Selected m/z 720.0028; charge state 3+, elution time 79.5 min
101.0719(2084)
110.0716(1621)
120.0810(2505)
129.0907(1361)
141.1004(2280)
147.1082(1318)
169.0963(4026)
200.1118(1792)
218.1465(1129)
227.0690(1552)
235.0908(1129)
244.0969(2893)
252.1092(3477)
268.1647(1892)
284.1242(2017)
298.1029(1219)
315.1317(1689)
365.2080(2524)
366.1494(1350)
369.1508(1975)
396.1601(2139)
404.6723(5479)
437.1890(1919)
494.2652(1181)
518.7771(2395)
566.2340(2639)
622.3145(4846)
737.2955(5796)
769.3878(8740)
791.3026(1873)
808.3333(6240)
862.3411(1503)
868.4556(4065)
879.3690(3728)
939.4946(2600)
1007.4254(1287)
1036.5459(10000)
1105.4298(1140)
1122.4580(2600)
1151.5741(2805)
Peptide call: NHNAEGNAAQDPAVFGAEFAK
Estimated probability: 99%
Other candidates: -
Matched intensity: 88%
Cleavages seen: 15 of 20
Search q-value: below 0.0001
Source protein: Uncharacterized protein (SIIL, A0A8V0Y3X9)
Protein positions: 494-514
Precursor neutral mass: 2156.987 Da
Order taken from the database: N1-H2, G6-N7, G16-A17, E18-F19, A20-K21
Matched peaks:
101.0719(2084) <Q immonium>
110.0716(1621) <H immonium>
120.0810(2505) <F immonium>
129.0907(1361) <?>
141.1004(2280) <PA-CO internal>
147.1082(1318) <?>
169.0963(4026) <PA internal>
200.1118(1792) <?>
218.1465(1129) <y2>
227.0690(1552) <?>
235.0908(1129) <?>
244.0969(2893) <?>
252.1092(3477) <b2>
268.1647(1892) <PAV internal>
284.1242(2017) <DPA internal>
298.1029(1219) <?>
315.1317(1689) <NAE internal>
365.2080(2524) <?>
366.1494(1350) <b3>
369.1508(1975) <b7++>
396.1601(2139) <b8-NH3++>
404.6723(5479) <b8++>
437.1890(1919) <b4>
494.2652(1181) <y4>
518.7771(2395) <y10++>
566.2340(2639) <b5>
622.3145(4846) <y6>
737.2955(5796) <b7>
769.3878(8740) <y7>
791.3026(1873) <b8-NH3>
808.3333(6240) <b8>
862.3411(1503) <b9-NH3>
868.4556(4065) <y8>
879.3690(3728) <b9>
939.4946(2600) <y9>
1007.4254(1287) <b10>
1036.5459(10000) <y10>
1105.4298(1140) <b11-NH3>
1122.4580(2600) <b11>
1151.5741(2805) <y11>

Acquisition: This one is from Gallus gallus. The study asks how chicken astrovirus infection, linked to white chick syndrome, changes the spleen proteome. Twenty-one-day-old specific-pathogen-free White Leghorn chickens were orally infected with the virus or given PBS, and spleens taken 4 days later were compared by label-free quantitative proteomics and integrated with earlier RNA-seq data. Sample details: strain: specific-pathogen-free White Leghorn; material: spleen; time: 4 days post-infection. Peptides were produced with trypsin as the protease. Acquisition was done on Q Exactive.